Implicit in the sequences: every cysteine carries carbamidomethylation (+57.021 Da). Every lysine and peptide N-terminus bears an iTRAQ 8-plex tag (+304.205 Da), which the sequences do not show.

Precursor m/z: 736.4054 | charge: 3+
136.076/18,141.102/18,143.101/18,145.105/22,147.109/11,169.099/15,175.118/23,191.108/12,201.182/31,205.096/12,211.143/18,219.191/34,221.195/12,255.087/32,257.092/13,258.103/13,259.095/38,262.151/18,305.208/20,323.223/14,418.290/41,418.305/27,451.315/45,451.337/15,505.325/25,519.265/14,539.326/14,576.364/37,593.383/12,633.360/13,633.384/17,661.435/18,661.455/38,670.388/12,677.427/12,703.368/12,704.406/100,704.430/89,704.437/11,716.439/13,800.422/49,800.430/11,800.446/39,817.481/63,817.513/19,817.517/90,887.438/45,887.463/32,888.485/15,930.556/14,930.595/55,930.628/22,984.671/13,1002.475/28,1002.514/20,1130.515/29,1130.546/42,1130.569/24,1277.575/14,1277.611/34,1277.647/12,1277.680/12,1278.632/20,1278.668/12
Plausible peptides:
1. LSAQLIFGADSPAIQESR (prob. 99%)
Mods: only the fixed ones | Chemical formula: C90[13C]7H159N26[15N]O31 | Calculated monoisotopic mass: 2206.1901 Da | Precursor error: +2.0 ppm | Bonds covered: 13 of 17 | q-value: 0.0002
Assigned peaks:
y1	175.118
y2	262.151
y6	703.368
y7	800.422
y8	887.463
y9	1002.475
y11	1130.546
y12	1277.611
b1	418.290
b2	505.325
b3	576.364
b4	704.430
b5	817.513
b6	930.595

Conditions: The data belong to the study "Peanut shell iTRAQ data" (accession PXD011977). The biological material was derived from Arachis hypogaea. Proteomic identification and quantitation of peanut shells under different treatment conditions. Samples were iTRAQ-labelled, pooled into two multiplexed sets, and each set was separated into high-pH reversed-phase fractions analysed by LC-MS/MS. Recorded for this sample: run type: fraction series; material: shell; extract: high-pH reversed-phase peptide fraction; itraq channels: mixed treatment conditions. Peptides were generated by digestion with trypsin. The mass spectrometer used for acquisition was TripleTOF 5600.